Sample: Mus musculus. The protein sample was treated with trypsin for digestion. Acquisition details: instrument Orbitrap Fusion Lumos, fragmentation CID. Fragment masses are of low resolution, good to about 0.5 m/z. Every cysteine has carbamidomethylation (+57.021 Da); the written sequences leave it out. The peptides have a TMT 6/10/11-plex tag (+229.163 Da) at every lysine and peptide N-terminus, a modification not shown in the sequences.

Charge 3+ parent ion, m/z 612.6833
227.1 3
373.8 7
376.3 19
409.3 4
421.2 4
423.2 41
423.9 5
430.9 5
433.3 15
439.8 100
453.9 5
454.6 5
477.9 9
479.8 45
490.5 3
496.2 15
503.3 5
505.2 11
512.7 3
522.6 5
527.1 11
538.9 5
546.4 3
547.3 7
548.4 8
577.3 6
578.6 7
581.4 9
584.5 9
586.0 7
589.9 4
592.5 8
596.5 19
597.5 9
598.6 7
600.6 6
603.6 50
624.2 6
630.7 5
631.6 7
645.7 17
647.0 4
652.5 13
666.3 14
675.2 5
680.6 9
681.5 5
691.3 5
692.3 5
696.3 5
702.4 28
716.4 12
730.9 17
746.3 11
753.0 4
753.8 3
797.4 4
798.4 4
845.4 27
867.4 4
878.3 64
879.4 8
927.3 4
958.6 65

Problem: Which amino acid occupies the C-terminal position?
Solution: K = lysine.

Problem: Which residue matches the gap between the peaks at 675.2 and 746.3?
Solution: Gap: 71.1 | Match: alanine (A) | Residue mass: 71.0

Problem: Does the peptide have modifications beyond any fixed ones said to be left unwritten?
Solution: Reportable modification: yes; oxidation on M1.

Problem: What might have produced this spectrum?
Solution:
1) M[+15.9949]QLGAVLPEFEK 0.99

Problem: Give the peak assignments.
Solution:
376.3 → y1
423.2 → b6++
439.8 → y5++
479.8 → b7++
496.2 → y6++
505.2 → y2 or b2
581.4 → y8++
652.5 → y3
666.3 → y10++ or b10++
675.2 → b4
730.9 → b11++ or y11++
746.3 → b5
845.4 → b6
878.3 → y5
879.4 → y5 isotope
958.6 → b7